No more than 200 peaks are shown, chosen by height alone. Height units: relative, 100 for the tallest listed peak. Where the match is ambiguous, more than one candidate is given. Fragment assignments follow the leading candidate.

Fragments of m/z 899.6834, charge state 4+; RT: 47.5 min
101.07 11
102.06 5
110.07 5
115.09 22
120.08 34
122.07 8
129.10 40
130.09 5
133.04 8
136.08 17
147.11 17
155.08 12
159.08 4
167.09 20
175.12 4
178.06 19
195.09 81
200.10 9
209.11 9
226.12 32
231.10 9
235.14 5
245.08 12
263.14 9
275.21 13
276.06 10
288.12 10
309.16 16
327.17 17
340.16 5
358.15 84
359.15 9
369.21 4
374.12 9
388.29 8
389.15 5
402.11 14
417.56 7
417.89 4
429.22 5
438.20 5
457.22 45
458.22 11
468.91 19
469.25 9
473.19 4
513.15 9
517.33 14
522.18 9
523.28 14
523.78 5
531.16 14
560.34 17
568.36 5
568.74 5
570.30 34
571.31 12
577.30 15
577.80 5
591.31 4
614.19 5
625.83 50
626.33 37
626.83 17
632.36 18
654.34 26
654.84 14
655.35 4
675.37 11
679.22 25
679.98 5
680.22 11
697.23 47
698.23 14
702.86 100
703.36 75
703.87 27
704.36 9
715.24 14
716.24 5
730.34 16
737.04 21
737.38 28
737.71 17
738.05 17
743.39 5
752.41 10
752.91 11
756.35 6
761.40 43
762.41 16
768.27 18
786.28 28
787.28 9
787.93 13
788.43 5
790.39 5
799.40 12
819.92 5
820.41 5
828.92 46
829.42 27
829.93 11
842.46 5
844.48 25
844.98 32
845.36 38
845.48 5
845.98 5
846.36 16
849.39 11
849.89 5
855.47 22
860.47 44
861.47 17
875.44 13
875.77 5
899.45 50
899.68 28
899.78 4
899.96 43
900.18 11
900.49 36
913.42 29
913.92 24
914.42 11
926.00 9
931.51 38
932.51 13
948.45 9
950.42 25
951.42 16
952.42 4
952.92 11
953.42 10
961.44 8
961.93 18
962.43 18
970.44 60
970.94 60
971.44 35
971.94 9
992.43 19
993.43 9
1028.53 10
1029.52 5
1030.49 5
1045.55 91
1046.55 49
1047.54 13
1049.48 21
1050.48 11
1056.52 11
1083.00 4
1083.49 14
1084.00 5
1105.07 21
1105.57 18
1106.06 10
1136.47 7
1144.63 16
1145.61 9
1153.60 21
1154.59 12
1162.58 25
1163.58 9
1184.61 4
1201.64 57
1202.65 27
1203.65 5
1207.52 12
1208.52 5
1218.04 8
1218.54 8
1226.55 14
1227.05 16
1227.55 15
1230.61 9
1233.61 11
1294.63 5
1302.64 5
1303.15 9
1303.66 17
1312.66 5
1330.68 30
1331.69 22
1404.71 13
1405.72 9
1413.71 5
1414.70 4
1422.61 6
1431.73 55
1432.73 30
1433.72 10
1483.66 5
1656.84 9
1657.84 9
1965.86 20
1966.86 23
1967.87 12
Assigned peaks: {"147.11": "y1", "275.21": "y2", "388.29": "y3", "517.33": "y4", "632.36": "y5", "761.40": "y6", "860.47": "y7", "931.51": "y8", "1045.55": "y9", "523.28": "y9(2+)", "1144.63": "y10", "1201.64": "y11", "1330.68": "y12", "1431.73": "y13", "1656.84": "y15", "828.92": "y15(2+)", "1230.61": "y22(2+)", "1302.64": "y24(2+)", "195.09": "b2", "358.15": "b3", "457.22": "b4", "570.30": "b5", "730.34": "b6", "845.36": "b7", "992.43": "b8", "1136.47": "b10", "568.74": "b10(2+)", "1207.52": "b11", "1422.61": "b13", "849.39": "b15(2+)", "913.42": "b16(2+)", "970.44": "b17(2+)", "1083.00": "b19(2+)", "1226.55": "b22(2+)", "129.10": "y1-H2O", "130.09": "y1-NH3", "743.39": "y6-H2O", "842.46": "y7-H2O", "1028.53": "y9-NH3", "1184.61": "y11-NH3", "1413.71": "y13-H2O", "1414.70": "y13-NH3", "819.92": "y15-H2O(2+)", "961.44": "b17-H2O(2+)", "961.93": "b17-NH3(2+)", "1218.04": "b22-NH3(2+)", "167.09": "a2", "429.22": "a4", "899.68": "prec(4+)", "159.08": "internal SA", "226.12": "internal PQ", "231.10": "internal TE", "235.14": "internal YV-CO", "245.08": "internal ED", "263.14": "internal YV", "276.06": "internal C[Carbamidomethyl]D", "288.12": "internal TEG", "309.16": "internal PQT-H2O", "327.17": "internal PQT", "340.16": "internal QNP", "359.15": "internal QTE", "374.12": "internal EDE", "389.15": "internal LC[Carbamidomethyl]D", "473.19": "internal VEDE", "101.07": "imm Q", "102.06": "imm E", "110.07": "imm H", "120.08": "imm F", "133.04": "imm C(cam)", "136.08": "imm Y", "458.22": "b4 13C", "523.78": "y9(2+) 13C", "571.31": "b5 13C", "762.41": "y6 13C", "829.42": "y15(2+) 13C", "829.93": "y15(2+) 13C2", "846.36": "b7 13C", "849.89": "b15(2+) 13C", "861.47": "y7 13C", "913.92": "b16(2+) 13C", "914.42": "b16(2+) 13C2", "932.51": "y8 13C", "962.43": "b17-NH3(2+) 13C", "970.94": "b17(2+) 13C", "971.44": "b17(2+) 13C2", "971.94": "b17(2+) 13C3", "993.43": "b8 13C", "1046.55": "y9 13C", "1202.65": "y11 13C", "1203.65": "y11 13C2", "1208.52": "b11 13C", "1218.54": "b22-NH3(2+) 13C", "1227.05": "b22(2+) 13C", "1227.55": "b22(2+) 13C2", "1303.15": "y24(2+) 13C", "1303.66": "y24(2+) 13C2", "1331.69": "y12 13C", "1432.73": "y13 13C", "1657.84": "y15 13C"}
Sequence: GHYVLC[Carbamidomethyl]DFGSATNKFQNPQTEGVNAVEDEIKK (high, 99%)
Mods: carbamidomethylation on C6; Precursor error: -0.1 ppm; Explained intensity: 55%; Source protein: AP2-associated protein kinase 1 (AAK1, Q2M2I8); Observed mass: 3594.704 Da; Residues whose order the peaks leave open: G1-H2, G9-S10, T12-N13, K14-F15, P18-Q19

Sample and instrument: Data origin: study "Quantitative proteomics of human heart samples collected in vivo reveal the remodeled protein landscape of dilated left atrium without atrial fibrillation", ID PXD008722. Species: Homo sapiens. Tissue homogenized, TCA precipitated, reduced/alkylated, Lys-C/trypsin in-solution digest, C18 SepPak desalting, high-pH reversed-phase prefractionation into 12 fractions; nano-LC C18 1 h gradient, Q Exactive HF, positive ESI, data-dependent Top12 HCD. The sample: material: right atrium biopsy; clinical group: mitral valve regurgitation; fraction: 7. Protease used: trypsin. Fragmentation type: HCD.